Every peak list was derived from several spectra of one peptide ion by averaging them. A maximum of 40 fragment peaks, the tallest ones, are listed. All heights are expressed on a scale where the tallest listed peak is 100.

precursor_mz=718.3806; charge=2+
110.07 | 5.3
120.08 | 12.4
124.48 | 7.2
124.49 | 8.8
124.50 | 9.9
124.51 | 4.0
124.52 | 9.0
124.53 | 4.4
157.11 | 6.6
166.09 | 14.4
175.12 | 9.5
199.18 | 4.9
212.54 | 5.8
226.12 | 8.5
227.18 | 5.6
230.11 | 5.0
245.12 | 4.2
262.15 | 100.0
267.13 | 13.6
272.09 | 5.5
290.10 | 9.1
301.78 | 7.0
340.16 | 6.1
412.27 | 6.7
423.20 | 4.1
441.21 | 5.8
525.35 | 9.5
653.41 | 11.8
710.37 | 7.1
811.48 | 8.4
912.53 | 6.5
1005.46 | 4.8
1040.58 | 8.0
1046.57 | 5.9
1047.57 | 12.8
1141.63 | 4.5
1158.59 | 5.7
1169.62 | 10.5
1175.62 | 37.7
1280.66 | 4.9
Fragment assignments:
166.09: y(1) +F
267.13: y(2) +T
412.27: b(4)
525.35: b(5) +L
653.41: b(6) +Q
811.48: b(8) +GT
912.53: b(9) +T
1040.58: b(10) +Q
1169.62: b(11) +E
1141.63: a(11)
120.08: Imm-F
Proposed peptides:
1. RVGVLQGTTQETF - 0.99
Modifications: none; Chemical formula: C62H102N18O21; Calculated mass: 1434.7467 Da; Protein match: Histidine-binding periplasmic protein (hisJ, P0AEU0); Location: 135-147; Taxon: Escherichia coli; Order not fixed by the main ion series: R1-V4, G7-T8

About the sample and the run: This sample is of Escherichia coli origin. Note that fragmentation was by HCD.